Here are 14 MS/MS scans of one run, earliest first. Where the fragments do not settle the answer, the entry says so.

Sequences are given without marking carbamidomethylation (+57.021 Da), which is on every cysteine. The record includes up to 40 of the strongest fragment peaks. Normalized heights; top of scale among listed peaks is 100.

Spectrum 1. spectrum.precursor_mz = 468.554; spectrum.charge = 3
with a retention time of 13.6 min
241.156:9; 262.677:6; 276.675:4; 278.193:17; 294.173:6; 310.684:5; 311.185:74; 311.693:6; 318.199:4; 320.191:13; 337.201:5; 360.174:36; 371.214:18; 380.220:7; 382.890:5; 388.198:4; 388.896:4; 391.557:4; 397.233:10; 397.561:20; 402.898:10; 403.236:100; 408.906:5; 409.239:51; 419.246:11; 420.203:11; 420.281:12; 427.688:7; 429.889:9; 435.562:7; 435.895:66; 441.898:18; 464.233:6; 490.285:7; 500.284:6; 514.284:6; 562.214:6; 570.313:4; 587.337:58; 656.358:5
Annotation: 318.199: y2, 419.246: y3, 490.285: y4, 587.337: y5, 294.173: y5^2, 570.313: y5-NH3, 656.358: y6-H3PO4, 241.156: b4-H3PO4^2, 276.675: b5-H3PO4^2, 360.174: b6-H3PO4^2, 435.895: precursor-H3PO4^3
Putative IDs:
* S[Phospho]R[Label:13C(6)]SR[Label:13C(6)]AS[Phospho]PATHR[Label:13C(6)] | weak
* SR[Label:13C(6)]S[Phospho]R[Label:13C(6)]AS[Phospho]PATHR[Label:13C(6)] | weak
Same sequence; the site is what is uncertain.

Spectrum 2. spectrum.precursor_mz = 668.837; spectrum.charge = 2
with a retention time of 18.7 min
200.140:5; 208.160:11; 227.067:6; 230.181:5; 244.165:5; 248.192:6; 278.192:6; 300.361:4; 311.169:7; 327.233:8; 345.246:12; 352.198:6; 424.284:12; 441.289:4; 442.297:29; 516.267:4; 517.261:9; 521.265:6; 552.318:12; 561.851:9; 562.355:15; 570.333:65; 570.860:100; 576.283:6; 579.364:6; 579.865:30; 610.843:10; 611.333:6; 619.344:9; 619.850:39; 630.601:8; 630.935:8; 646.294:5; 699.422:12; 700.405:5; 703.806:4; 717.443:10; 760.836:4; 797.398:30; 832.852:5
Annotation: 248.192: y2, 345.246: y3, 442.297: y4, 230.181: y2-H2O, 327.233: y3-H2O, 424.284: y4-H2O, 797.398: b6-H3PO4, 619.850: precursor-H3PO4^2
Putative IDs:
* R[Label:13C(6)]R[Label:13C(6)]VS[Phospho]HS[Phospho]PPPK[Label:2H(4)] | moderate

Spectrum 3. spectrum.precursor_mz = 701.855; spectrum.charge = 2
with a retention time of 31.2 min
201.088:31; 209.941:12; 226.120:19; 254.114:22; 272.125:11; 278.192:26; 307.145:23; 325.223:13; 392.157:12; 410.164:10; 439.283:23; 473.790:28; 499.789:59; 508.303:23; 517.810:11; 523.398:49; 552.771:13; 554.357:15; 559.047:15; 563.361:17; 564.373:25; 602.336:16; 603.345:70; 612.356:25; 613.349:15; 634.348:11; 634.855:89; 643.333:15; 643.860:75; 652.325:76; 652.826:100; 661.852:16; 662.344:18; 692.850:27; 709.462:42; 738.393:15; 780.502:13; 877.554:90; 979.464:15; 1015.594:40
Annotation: 523.398: y4, 709.462: y6, 780.502: y7, 877.554: y8, 439.283: y8^2, 201.088: b2, 272.125: b3, 473.790: y9-H3PO4^2, 254.114: b3-H2O, 692.850: precursor-H2O^2, 226.120: internal-PAG
Putative IDs:
* EAASS[Phospho]PAGEPLR[Label:13C(6)]K[Label:2H(4)] | strong

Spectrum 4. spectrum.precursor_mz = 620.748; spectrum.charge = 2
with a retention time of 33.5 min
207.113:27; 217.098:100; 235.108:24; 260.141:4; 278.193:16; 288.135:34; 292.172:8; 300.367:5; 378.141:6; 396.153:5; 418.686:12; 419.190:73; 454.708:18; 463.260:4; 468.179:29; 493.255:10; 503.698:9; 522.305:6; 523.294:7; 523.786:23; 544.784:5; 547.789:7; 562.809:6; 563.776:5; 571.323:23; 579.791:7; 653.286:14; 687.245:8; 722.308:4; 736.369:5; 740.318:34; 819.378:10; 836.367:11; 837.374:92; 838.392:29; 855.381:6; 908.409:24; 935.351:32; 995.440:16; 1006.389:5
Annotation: 935.351: y8, 468.179: y8^2, 1006.389: y9, 503.698: y9^2, 235.108: b2, 493.255: y5-H3PO4, 653.286: y6-H3PO4, 740.318: y7-H3PO4, 837.374: y8-H3PO4, 419.190: y8-H3PO4^2, 908.409: y9-H3PO4, 454.708: y9-H3PO4^2, 995.440: y10-H3PO4, 217.098: b2-H2O, 288.135: b3-H2O, 207.113: a2
Putative IDs:
* FSAPSCGS[Phospho]SEK[Label:2H(4)] | weak
* FSAPSCGSS[Phospho]EK[Label:2H(4)] | weak
Same sequence; the site is what is uncertain.

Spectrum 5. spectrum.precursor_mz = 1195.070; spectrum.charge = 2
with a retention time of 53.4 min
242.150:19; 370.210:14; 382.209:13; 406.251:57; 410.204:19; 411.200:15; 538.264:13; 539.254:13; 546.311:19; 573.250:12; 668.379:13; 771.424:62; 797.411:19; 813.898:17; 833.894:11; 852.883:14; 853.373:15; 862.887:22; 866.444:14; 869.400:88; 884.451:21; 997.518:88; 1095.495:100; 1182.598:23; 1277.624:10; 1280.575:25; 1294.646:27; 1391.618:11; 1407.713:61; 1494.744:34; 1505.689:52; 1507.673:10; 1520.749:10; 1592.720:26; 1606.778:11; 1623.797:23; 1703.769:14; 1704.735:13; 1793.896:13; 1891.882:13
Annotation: 406.251: y3, 573.250: y4, 869.400: y8, 1095.495: y10, 1280.575: y12, 1505.689: y14, 1592.720: y15, 1891.882: y18, 242.150: b2, 370.210: b3, 668.379: b7, 797.411: b8, 884.451: b9, 1294.646: b13, 1520.749: b15, 546.311: y5-H3PO4, 771.424: y8-H3PO4, 997.518: y10-H3PO4, 1182.598: y12-H3PO4, 1391.618: y13-NH3, 1407.713: y14-H3PO4, 1494.744: y15-H3PO4, 1623.797: y16-H3PO4, 1704.735: y16-NH3, 1793.896: y18-H3PO4, 410.204: b4-NH3, 538.264: b6-NH3, 866.444: b9-H2O, 1277.624: b13-NH3, 411.200: internal-PQGQ
Putative IDs:
* LQQGAGLESPQGQPEPGAAS[Phospho]PQR[Label:13C(6)] | very strong

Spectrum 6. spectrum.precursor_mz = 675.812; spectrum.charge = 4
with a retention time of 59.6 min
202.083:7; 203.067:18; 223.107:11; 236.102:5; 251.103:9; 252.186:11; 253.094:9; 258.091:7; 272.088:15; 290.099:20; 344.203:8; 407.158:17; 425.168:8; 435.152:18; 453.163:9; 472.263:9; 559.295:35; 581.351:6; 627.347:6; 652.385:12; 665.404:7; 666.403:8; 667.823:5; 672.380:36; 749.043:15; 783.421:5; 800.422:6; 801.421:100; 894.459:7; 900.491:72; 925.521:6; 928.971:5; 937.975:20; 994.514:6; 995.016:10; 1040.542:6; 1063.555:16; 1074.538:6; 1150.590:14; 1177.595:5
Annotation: 252.186: y2, 581.351: y5, 652.385: y6, 925.521: y9, 1040.542: y10, 1177.595: y11, 894.459: y17^2, 937.975: y18^2, 994.514: y19^2, 1074.538: y20^2, 749.043: y21^3, 202.083: b2, 928.971: y18-H2O^2, 272.088: b3-NH3, 290.099: internal-DSS, 995.016: y19^2+i
Putative IDs:
* NSSS[Phospho]PCISGTTHTLHDSSVASIETK[Label:2H(4)] | moderate
* NSS[Phospho]SPCISGTTHTLHDSSVASIETK[Label:2H(4)] | very weak
Same sequence; the site is what is uncertain.

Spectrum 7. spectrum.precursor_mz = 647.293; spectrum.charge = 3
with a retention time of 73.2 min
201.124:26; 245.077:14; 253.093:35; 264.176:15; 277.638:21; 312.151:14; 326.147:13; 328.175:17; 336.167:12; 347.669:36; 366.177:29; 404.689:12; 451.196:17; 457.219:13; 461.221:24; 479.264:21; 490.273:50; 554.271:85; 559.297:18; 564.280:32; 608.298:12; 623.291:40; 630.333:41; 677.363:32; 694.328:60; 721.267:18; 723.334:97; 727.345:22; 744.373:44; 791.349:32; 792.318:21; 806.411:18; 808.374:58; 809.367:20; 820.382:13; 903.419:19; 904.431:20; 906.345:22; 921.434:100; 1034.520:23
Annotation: 328.175: y2, 457.219: y3, 554.271: y4, 277.638: y4^2, 721.267: y5, 792.318: y6, 906.345: y7, 336.167: b3, 451.196: b4, 564.280: b5, 677.363: b6, 806.411: b7, 921.434: b8, 461.221: b8^2, 1034.520: b9, 264.176: y2-CH4SO, 490.273: y4-CH4SO, 623.291: y5-H3PO4, 312.151: y5-H3PO4^2, 694.328: y6-H3PO4, 347.669: y6-H3PO4^2, 808.374: y7-H3PO4, 404.689: y7-H3PO4^2, 903.419: b8-H2O, 245.077: internal-ED, 253.093: internal-HD, 366.177: internal-HDI, 479.264: internal-HDIL
Putative IDs:
* TPHDILEDINAS[Phospho]PEM[Oxidation]R[Label:13C(6)] | very strong

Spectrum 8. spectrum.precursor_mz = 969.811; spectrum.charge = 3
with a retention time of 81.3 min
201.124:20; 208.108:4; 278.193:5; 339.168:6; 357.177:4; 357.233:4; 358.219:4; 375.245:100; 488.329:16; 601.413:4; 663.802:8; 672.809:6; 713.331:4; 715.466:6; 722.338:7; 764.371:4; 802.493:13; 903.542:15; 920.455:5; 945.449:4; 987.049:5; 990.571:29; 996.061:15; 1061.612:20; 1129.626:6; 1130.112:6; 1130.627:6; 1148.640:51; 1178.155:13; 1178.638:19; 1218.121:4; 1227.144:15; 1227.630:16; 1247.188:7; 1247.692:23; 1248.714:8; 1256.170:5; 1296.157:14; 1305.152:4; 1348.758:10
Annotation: 278.193: y2, 375.245: y3, 488.329: y4, 601.413: y5, 715.466: y6, 802.493: y7, 903.542: y8, 990.571: y9, 1061.612: y10, 1148.640: y11, 1348.758: y13, 996.061: y20^2, 1227.144: y24^2, 201.124: b2, 357.233: y3-H2O, 358.219: y3-NH3, 1130.627: y11-H2O, 987.049: y20-H2O^2, 1129.626: y23-H3PO4^2, 1178.155: y24-H3PO4^2, 1305.152: y26-H3PO4^2, 357.177: b4-H3PO4, 722.338: internal-PPTS[Phospho]PR[Label:13C(6)]
Putative IDs:
* TVSS[Phospho]PPTS[Phospho]PR[Label:13C(6)]PGSAATVSASTSNIIPPR[Label:13C(6)] | moderate
* TVS[Phospho]SPPTS[Phospho]PR[Label:13C(6)]PGSAATVSASTSNIIPPR[Label:13C(6)] | very weak
* TVSS[Phospho]PPT[Phospho]SPR[Label:13C(6)]PGSAATVSASTSNIIPPR[Label:13C(6)] | very weak
Same sequence; the site is what is uncertain.

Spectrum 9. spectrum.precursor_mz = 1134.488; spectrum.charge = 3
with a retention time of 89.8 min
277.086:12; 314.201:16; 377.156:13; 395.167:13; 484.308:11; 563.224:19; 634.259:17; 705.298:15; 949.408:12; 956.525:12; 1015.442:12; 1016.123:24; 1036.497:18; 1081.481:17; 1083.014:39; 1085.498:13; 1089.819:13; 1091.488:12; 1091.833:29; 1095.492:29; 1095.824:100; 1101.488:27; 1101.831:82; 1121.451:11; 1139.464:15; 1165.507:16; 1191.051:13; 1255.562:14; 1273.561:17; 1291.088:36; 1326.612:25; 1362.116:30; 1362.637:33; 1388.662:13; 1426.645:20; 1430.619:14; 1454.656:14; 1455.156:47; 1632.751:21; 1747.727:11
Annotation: 314.201: y2, 484.308: y4, 956.525: y8, 1388.662: y11, 1632.751: y13, 1083.014: y18^2, 1191.051: y20^2, 1255.562: y21^2, 1291.088: y22^2, 1326.612: y23^2, 1362.116: y24^2, 1426.645: y25^2, 1455.156: y26^2, 1016.123: y27^3, 395.167: b4-H3PO4, 1139.464: b12-H3PO4, 1101.831: precursor-H3PO4^3
Putative IDs:
* S[Phospho]STHGEAAAETDSR[Label:13C(6)]PADEDMWDETELGLYK[Label:2H(4)] | weak
* SS[Phospho]THGEAAAETDSR[Label:13C(6)]PADEDMWDETELGLYK[Label:2H(4)] | very weak
* SST[Phospho]HGEAAAETDSR[Label:13C(6)]PADEDMWDETELGLYK[Label:2H(4)] | very weak
Same sequence; the site is what is uncertain.

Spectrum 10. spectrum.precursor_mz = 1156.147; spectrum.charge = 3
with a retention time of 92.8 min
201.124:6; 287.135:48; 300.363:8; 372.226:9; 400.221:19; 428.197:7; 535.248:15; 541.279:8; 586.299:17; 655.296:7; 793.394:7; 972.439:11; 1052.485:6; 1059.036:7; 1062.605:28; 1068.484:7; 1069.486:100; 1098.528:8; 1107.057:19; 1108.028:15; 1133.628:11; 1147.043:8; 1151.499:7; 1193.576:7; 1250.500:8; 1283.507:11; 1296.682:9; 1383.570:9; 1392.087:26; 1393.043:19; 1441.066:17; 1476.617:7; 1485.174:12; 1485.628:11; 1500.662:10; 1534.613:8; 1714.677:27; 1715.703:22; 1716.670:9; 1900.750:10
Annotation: 655.296: y6, 972.439: y9, 1069.486: y10, 535.248: y10^2, 1250.500: y11, 1441.066: y28^2, 287.135: b3, 400.221: b4, 586.299: b5, 1500.662: y15-H3PO4, 1392.087: y28-H3PO4^2, 372.226: a4
Putative IDs:
* TGQIWPNDGEGAFHGDADGSFGT[Phospho]PPGYGCAADR[Label:13C(6)] | moderate
* TGQIWPNDGEGAFHGDADGS[Phospho]FGTPPGYGCAADR[Label:13C(6)] | very weak
Same sequence; the site is what is uncertain.

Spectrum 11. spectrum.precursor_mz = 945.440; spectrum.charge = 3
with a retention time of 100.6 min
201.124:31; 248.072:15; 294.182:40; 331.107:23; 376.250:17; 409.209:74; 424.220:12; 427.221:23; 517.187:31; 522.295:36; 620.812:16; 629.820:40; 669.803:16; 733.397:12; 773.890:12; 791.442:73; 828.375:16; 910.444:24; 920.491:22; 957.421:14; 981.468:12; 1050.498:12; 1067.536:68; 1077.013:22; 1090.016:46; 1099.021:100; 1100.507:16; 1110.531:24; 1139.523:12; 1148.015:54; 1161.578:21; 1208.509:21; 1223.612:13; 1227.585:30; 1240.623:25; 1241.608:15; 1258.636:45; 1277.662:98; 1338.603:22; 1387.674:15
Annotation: 733.397: y6, 1161.578: y10, 1258.636: y11, 629.820: y11^2, 1387.674: y12, 1148.015: y21^2, 427.221: b4, 1240.623: y11-H2O, 1241.608: y11-NH3, 620.812: y11-H2O^2, 1050.498: y20-H3PO4^2, 1099.021: y21-H3PO4^2, 409.209: b4-H2O, 522.295: b5-H2O, 1227.585: b12-H2O, 201.124: a2
Putative IDs:
* DLPTIPGVTS[Phospho]PSSDEPPMEASQSHLR[Label:13C(6)] | weak
* DLPTIPGVTSPS[Phospho]SDEPPMEASQSHLR[Label:13C(6)] | very weak
* DLPTIPGVT[Phospho]SPSSDEPPMEASQSHLR[Label:13C(6)] | very weak
* DLPTIPGVTSPSS[Phospho]DEPPMEASQSHLR[Label:13C(6)] | very weak
Same sequence; the site is what is uncertain.

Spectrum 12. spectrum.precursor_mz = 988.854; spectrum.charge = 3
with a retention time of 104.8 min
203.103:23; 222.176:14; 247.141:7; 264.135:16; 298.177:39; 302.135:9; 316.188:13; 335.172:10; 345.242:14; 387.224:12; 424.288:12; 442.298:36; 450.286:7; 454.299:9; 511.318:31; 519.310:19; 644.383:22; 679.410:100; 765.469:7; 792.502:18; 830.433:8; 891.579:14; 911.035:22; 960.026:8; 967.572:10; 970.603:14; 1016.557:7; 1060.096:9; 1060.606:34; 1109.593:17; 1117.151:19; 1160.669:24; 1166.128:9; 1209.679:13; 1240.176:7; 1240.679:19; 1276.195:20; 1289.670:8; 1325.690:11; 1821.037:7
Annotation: 222.176: y2, 450.286: y4, 960.026: y16^2, 1016.557: y17^2, 1109.593: y19^2, 1166.128: y20^2, 1289.670: y22^2, 203.103: b2, 316.188: b3, 387.224: b4, 519.310: y5-H3PO4, 765.469: y7-H3PO4, 1821.037: y16-H3PO4, 911.035: y16-H3PO4^2, 967.572: y17-H3PO4^2, 1060.606: y19-H3PO4^2, 1117.151: y20-H3PO4^2, 1160.669: y21-H3PO4^2, 1240.679: y22-H3PO4^2, 1276.195: y23-H3PO4^2, 298.177: b3-H2O
Putative IDs:
* TTIACSLGELPNLK[Label:2H(4)]EEDILNK[Label:2H(4)]S[Phospho]LDAK[Label:2H(4)] | strong

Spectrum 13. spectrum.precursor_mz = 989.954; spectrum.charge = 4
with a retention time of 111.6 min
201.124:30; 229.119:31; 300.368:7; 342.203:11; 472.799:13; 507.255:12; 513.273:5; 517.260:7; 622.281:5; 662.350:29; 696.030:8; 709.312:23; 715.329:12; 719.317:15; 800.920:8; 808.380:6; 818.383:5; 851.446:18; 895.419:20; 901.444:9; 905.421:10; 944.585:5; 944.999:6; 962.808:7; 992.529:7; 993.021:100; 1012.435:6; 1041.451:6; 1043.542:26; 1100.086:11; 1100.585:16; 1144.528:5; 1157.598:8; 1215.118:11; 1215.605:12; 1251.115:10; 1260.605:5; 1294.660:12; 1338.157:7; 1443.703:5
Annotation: 944.585: y7, 472.799: y7^2, 800.920: y13^2, 851.446: y14^2, 993.021: y17^2, 662.350: y17^3, 1043.542: y18^2, 696.030: y18^3, 1100.086: y19^2, 1157.598: y20^2, 1215.118: y21^2, 229.119: b2, 342.203: b3, 201.124: a2, 1100.585: y19^2+i
Putative IDs:
* DLLSGDDEETQS[Phospho]SADDLTPSVTSHETSDFFPR[Label:13C(6)]PLR[Label:13C(6)] | very weak
* DLLS[Phospho]GDDEETQSSADDLTPSVTSHETSDFFPR[Label:13C(6)]PLR[Label:13C(6)] | very weak
* DLLSGDDEETQSS[Phospho]ADDLTPSVTSHETSDFFPR[Label:13C(6)]PLR[Label:13C(6)] | very weak
* DLLSGDDEET[Phospho]QSSADDLTPSVTSHETSDFFPR[Label:13C(6)]PLR[Label:13C(6)] | very weak
Same sequence; the site is what is uncertain.

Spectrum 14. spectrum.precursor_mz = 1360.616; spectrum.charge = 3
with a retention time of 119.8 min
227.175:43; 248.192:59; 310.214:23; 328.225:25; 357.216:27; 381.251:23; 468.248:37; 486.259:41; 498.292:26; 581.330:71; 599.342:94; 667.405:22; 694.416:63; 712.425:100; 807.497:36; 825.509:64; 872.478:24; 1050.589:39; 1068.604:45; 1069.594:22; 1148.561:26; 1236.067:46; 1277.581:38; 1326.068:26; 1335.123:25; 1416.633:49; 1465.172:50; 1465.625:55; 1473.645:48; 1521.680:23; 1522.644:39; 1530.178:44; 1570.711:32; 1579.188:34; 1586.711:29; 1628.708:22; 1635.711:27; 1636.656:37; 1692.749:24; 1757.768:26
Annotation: 248.192: y2, 872.478: y8, 1068.604: y10, 227.175: b2, 328.225: b3, 599.342: b6, 712.425: b7, 825.509: b8, 1050.589: y10-H2O, 1326.068: y25-H3PO4^2, 1635.711: y30-H3PO4^2, 310.214: b3-H2O, 381.251: b4-H2O, 581.330: b6-H2O, 694.416: b7-H2O, 807.497: b8-H2O, 357.216: internal-LTAA
Putative IDs:
* LLTAAELLLDYDTGSEEAEEGAES[Phospho]S[Phospho]QEPVAHTVSEPK[Label:2H(4)] | very weak
* LLTAAELLLDYDTGSEEAEEGAES[Phospho]SQEPVAHTVS[Phospho]EPK[Label:2H(4)] | very weak
* LLTAAELLLDYDTGSEEAEEGAESS[Phospho]QEPVAHTVS[Phospho]EPK[Label:2H(4)] | very weak
* LLTAAELLLDYDTGS[Phospho]EEAEEGAES[Phospho]SQEPVAHTVSEPK[Label:2H(4)] | very weak
Same sequence; the site is what is uncertain.

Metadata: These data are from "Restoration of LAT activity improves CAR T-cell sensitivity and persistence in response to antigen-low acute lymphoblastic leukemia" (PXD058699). The origin of the sample is Homo sapiens. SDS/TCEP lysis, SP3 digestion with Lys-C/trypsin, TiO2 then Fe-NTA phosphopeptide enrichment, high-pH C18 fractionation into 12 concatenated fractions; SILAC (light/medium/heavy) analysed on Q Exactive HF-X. Conditions of this sample: strain: Jurkat (CD22BBz CAR clone) co-incubated with NALM6; material: cells; time: 15 min co-incubation; extract: phosphopeptides (TiO2 and Fe-NTA enrichment); fraction: high pH fraction 11. Protein cleavage by trypsin. The peptide ions were fragmented by HCD; the mass spectrometer was Q Exactive HF-X.